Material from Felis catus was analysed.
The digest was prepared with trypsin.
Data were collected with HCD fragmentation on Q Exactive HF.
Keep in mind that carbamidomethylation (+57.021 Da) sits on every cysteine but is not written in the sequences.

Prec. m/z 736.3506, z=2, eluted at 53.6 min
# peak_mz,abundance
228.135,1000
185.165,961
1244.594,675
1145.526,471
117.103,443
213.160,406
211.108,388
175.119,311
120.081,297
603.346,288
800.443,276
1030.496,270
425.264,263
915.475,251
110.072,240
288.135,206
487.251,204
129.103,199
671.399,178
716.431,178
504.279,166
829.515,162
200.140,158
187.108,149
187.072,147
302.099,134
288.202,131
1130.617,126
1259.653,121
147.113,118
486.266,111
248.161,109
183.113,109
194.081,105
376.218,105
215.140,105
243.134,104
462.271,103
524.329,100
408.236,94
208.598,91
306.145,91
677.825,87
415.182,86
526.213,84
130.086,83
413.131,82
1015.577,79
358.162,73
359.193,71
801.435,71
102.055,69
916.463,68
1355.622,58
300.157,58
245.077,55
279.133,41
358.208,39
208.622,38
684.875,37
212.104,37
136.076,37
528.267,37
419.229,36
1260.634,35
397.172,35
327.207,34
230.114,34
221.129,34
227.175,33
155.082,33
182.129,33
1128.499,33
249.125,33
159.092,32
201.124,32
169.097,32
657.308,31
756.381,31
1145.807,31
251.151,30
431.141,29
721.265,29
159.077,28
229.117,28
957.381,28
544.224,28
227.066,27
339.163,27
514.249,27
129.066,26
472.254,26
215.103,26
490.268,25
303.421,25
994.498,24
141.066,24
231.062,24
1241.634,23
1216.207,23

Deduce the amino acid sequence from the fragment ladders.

The precursor at m/z 736.3506, charge 2+, has a neutral mass of 1470.687 Da.

The y ladder begins at 19.018 (water plus a proton) and is read from the C-terminus:
y1 175.119: +156.101 = R
y2 288.202: +113.083 = L/I
y3 425.264: +137.062 = H
y4 524.329: +99.065 = V
y5 671.399: +147.070 = F
y6 800.443: +129.044 = E
y7 915.475: +115.032 = D
y8 1030.496: +115.021 = D
y9 1145.526: +115.030 = D
y10 1244.594: +99.068 = V
Spacing between the final y ion and MH+: 227.10 = residues left unassigned

b ions in order from the N-terminus, measured from a proton (1.007):
b2 228.135: +227.128 = tentatively A + R, or L/I + N, or Q + V, order unknown
b3 327.207: +99.072 = V

Result: [227.128 Da]VDDDEFVHLR, incomplete where a mass is shown. Mass does not tell L from I, so L stands for either.

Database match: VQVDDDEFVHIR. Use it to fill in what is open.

227.128: VQ, 227.127 by calculation
Peptide mass: 1470.710 Da (calculated).

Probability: 90%
Fragment assignments: 175.119 y1 +R, 288.202 y2 +I, 425.264 y3 +H, 524.329 y4 +V, 671.399 y5 +F, 800.443 y6 +E, 915.475 y7 +D, 1030.496 y8 +D, 1145.526 y9 +D, 1244.594 y10 +V, 228.135 b2 +VQ, 327.207 b3 +V, 408.236 y3-NH3, 1128.499 y9-NH3, 1355.622 y11-NH3, 677.825 y11-H2O++, 211.108 b2-NH3, 200.140 a2, 187.108 int(VD-CO), 215.103 int(VD), 227.066 int(DE-H2O), 231.062 int(DD), 245.077 int(DE), 251.151 int(HI), 102.055 imm. E, 110.072 imm. H, 120.081 imm. F
Likely co-fragmented peptide: VLEDGELLVQQTK [z=2] - 147.113 y1, 213.160 b2, 248.161 y2, 376.218 y3, 504.279 y4, 514.249 b5, 603.346 y5, 716.431 y6, 756.381 b7, 829.515 y7, 1015.577 y9, 1259.653 y11